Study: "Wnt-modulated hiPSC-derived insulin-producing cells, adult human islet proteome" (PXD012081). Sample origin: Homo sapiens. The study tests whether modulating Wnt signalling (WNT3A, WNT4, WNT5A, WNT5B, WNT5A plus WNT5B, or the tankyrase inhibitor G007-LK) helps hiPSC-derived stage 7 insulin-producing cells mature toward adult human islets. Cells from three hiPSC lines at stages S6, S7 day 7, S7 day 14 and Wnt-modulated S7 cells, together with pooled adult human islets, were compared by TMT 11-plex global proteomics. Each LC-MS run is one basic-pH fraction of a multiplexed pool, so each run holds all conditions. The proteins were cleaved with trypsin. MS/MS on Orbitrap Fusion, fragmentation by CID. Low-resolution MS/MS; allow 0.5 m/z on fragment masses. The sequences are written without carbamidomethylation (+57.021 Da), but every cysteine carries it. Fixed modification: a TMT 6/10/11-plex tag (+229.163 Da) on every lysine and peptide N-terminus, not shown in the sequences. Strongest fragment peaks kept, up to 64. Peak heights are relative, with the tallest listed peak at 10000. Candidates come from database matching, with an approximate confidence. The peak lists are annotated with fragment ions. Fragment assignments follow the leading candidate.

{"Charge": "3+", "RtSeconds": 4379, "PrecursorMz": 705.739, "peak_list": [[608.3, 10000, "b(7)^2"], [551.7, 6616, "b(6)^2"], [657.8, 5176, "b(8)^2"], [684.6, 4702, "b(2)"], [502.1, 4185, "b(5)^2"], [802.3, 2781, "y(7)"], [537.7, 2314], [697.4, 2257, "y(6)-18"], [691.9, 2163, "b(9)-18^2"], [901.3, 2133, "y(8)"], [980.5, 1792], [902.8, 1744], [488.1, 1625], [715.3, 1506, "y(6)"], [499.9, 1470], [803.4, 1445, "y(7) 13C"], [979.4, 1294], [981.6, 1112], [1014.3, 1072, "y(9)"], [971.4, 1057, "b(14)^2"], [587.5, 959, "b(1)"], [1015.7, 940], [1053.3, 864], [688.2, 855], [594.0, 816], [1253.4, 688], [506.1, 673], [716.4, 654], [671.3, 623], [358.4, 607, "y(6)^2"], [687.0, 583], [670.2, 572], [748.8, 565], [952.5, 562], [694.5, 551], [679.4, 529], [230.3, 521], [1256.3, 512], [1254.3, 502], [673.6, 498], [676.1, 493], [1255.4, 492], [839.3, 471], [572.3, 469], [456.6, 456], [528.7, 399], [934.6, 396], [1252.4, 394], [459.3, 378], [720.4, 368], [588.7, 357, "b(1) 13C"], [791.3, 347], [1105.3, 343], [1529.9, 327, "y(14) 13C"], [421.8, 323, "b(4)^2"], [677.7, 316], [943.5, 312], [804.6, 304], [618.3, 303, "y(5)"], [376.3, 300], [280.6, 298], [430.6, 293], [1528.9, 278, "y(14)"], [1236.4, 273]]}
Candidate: KPASCVLVSPSNLER (prob. 99%)
PTMs: only the fixed ones | Explained intensity: 62% | Bond coverage: 10 of 14 | Observed mass: 2114.195 Da | Order not fixed by the main ion series: A3-S4, S11-E14